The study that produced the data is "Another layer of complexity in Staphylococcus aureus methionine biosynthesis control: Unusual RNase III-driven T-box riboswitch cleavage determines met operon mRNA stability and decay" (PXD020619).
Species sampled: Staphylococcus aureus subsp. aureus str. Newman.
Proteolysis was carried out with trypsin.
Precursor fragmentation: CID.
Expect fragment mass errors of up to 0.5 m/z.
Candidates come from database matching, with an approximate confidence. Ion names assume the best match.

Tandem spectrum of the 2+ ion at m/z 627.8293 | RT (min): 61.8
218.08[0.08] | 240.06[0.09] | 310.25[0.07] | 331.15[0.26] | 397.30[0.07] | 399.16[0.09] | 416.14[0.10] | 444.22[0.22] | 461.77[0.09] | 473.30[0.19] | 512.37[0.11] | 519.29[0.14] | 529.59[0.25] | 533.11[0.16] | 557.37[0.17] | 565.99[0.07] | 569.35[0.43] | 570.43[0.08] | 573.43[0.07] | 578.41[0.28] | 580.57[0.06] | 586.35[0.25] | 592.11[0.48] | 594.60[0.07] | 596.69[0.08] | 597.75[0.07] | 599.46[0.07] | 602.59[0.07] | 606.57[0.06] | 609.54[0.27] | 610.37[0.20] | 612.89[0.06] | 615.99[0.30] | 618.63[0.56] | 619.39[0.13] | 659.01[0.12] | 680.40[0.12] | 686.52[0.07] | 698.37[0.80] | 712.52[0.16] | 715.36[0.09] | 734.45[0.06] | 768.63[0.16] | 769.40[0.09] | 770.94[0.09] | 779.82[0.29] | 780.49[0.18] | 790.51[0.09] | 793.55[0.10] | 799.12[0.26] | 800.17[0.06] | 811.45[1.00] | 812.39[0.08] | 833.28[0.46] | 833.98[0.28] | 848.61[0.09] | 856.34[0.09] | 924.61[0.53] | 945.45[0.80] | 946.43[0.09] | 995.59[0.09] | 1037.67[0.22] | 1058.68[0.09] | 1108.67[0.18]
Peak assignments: 811.45: y(7)+ | 698.37: y(6)+ | 618.63: prec-H2O++ | 924.61: y(8)+ | 569.35: y(5)+ | 331.15: b(3)+ | 1037.67: y(9)+ | 444.22: b(4)+ | 1108.67: b(10)+ | 557.37: b(5)+ | 519.29: y(9)++ | 680.40: y(6)-H2O+ | 512.37: y(4)+ | 995.59: b(9)+ | 812.39: y(7)+ iso1 | 218.08: b(2)+ | 570.43: y(5)+ iso1 | 686.52: b(6)+ | 397.30: y(3)+ | 599.46: y(10)++
Best hit: GC[+57.0215]LLIEGDHLK
P(correct): 99%
Chemical formula: C54H91N15O17S
Precursor mass error: +0.2 ppm
Bond coverage: 10 of 10
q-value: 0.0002
Protein match: Uncharacterized protein (NWMN_1736, A0A0H3K974)
Taxon: Staphylococcus aureus
Order not fixed by the main ion series: none